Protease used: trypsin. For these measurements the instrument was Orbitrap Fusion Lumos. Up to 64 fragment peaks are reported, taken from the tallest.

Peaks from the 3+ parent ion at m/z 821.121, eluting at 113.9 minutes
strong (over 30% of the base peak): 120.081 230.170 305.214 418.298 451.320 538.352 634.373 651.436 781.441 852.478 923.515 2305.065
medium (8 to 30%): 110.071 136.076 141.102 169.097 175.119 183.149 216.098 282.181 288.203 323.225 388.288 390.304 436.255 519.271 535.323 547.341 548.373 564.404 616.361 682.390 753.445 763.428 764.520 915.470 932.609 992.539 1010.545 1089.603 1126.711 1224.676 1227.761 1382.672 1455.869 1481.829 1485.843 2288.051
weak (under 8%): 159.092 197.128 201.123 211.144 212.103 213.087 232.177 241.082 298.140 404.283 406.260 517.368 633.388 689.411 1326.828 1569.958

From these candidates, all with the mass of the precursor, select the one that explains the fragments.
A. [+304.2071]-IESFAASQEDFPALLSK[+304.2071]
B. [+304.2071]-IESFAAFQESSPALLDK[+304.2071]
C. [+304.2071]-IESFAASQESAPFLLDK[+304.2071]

(A)

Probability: 99%
Explained peaks: 120.081 [immonium F], 141.102 [internal PA-CO], 169.097 [internal PA], 201.123 [internal LS], 216.098 [internal SQ], 282.181 [internal PAL], 305.214 [whole tag], 390.304 [a1+], 418.298 [b1+], 451.320 [y1+], 538.352 [y2+], 547.341 [b2+], 616.361 [b3-H2O+], 634.373 [b3+], 651.436 [y3+], 753.445 [a4+], 763.428 [b4-H2O+], 764.520 [y4+], 781.441 [b4+], 852.478 [b5+], 923.515 [b6+], 932.609 [y6+], 992.539 [b7-H2O+], 1010.545 [b7+], 1382.672 [b10+]